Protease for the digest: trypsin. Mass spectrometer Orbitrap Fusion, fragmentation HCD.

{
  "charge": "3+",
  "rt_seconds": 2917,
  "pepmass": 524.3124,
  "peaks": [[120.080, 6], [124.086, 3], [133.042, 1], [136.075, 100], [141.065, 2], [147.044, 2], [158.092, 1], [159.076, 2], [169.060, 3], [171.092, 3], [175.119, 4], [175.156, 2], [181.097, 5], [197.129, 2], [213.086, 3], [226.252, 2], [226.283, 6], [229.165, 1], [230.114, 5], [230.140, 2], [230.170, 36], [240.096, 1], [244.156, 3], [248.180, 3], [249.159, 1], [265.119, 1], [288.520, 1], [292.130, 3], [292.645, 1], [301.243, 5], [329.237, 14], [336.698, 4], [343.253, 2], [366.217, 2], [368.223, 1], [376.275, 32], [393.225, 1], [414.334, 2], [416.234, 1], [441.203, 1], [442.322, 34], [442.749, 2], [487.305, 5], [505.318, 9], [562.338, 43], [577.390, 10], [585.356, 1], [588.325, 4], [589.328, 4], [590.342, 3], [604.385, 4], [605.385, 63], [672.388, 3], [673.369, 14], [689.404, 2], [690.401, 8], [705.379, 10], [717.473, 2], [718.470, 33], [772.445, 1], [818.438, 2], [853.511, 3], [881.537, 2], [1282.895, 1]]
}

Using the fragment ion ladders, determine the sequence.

Precursor m/z 524.3124 at 3+ works out to 1569.915 Da neutral mass.

y series | from C-terminus | start H2O + H+ (19.018):
y1 376.275: +357.257 = K(+229.16)
y2 505.318: +129.043 = E
y3 562.338: +57.020 = G
y4 690.401: +128.063 = Q
The whole peptide (MH+) lies 880.52 above the last y ion, matching a gap, left open

From a start of one proton (1.007), the b ions read from the N-terminal end:
b1 329.237: +328.230 = V with the terminal +229.16
b2 442.322: +113.085 = L/I
b3 605.385: +163.063 = Y
b4 718.470: +113.085 = L/I
b5 881.537: +163.067 = Y

It matches [TMT6plex]-VLYLYQGEK[TMT6plex], which is 1569.917 Da by calculation. The mass differences alone cannot distinguish L from I.

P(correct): 0.99
Interpreted peaks: 136.075 imm(Y); 605.385 b3; 562.338 y3; 230.170 tag ion; 442.322 b2; 718.470 b4; 376.275 y1; 673.369 y4-NH3; 329.237 b1; 577.390 a3; 505.318 y2; 690.401 y4; 301.243 a1; 487.305 y2-H2O; 336.698 y4-H2O^2; 292.130 internal YQ; 672.388 y4-H2O; 244.156 y2-H2O^2; 881.537 b5